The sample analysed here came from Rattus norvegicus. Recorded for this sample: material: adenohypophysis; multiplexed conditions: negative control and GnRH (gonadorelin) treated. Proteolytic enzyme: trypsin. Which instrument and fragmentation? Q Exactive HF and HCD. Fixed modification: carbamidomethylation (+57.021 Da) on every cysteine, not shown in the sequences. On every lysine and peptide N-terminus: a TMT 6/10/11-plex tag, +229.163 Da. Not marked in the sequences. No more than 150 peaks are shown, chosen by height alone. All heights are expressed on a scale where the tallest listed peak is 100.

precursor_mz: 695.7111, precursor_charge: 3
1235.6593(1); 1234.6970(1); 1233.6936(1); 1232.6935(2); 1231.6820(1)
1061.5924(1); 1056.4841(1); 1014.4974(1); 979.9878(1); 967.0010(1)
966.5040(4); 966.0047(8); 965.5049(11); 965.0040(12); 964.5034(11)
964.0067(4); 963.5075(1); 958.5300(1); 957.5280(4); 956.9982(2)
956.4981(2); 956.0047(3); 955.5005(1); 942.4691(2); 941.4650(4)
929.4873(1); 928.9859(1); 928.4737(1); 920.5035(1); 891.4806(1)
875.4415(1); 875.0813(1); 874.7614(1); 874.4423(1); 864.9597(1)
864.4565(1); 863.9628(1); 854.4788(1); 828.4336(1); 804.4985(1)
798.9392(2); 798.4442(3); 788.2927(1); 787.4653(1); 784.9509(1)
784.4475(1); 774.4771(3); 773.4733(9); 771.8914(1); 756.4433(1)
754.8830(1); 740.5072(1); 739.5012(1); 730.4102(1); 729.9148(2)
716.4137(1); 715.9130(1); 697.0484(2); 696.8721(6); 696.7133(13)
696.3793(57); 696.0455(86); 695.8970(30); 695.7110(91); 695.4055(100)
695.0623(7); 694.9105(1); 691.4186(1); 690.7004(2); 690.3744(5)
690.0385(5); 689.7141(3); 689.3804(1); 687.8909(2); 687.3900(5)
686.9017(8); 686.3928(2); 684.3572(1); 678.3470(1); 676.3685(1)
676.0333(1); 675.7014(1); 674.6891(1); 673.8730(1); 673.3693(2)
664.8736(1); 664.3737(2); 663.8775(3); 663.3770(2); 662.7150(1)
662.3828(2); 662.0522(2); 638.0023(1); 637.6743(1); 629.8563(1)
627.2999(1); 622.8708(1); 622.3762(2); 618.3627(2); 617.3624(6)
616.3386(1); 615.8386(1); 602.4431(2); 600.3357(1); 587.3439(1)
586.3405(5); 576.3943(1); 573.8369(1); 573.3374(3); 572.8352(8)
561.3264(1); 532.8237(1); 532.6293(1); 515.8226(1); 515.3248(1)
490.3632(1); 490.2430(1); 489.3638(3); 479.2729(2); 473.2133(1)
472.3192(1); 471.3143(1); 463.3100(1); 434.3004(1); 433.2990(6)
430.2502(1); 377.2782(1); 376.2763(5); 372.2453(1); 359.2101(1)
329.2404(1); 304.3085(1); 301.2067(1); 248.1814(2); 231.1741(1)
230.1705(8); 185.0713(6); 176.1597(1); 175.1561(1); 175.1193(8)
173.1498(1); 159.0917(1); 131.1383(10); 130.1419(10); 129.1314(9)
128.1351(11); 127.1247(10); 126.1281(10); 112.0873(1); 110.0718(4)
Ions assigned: y1 (175.1193), y3 (490.2430), y4 (627.2999), y7 (941.4650), y8 (1056.4841), y10(2+) (771.8914), y11(2+) (828.4336), y12(2+) (863.9628), b1 (359.2101), b2 (430.2502), b5(2+) (515.3248), b6(2+) (572.8352), b7(2+) (629.8563), b8(2+) (673.3693), b9(2+) (729.9148), b10(2+) (798.4442), b11(2+) (891.4806), b12(2+) (956.0047), y3-NH3 (473.2133), p-H2O(3+) (689.7141), p-NH3(3+) (690.0385), p(3+) (695.7110), imm H (110.0718), imm R-NH3 (112.0873), imm W (159.0917), intact tag (230.1705), tag reporter (126.1281), tag reporter (127.1247), tag reporter (128.1351), tag reporter (129.1314), tag reporter (130.1419), tag reporter (131.1383), intact tag M+1 (231.1741), b5(2+) M+1 (515.8226), b6(2+) M+1 (573.3374), b6(2+) M+2 (573.8369), b8(2+) M+1 (673.8730), p-NH3(3+) M+1 (690.3744), p(3+) M+1 (696.0455), p(3+) M+2 (696.3793), p(3+) M+3 (696.7133), b9(2+) M+1 (730.4102), b10(2+) M+1 (798.9392), y7 M+1 (942.4691), b12(2+) M+1 (956.4981), b12(2+) M+2 (956.9982)
Top candidate: EAIKEDNSIHWER
P(correct): 0.99
Close rivals: none found
Modified residues: only the fixed ones
Calculated mass: 2084.1056 Da
Precursor error: +2.8 ppm
Matched intensity: 53%
Cleavages seen: 11 of 12
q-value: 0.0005
Order not shown by the fragments: K4-E5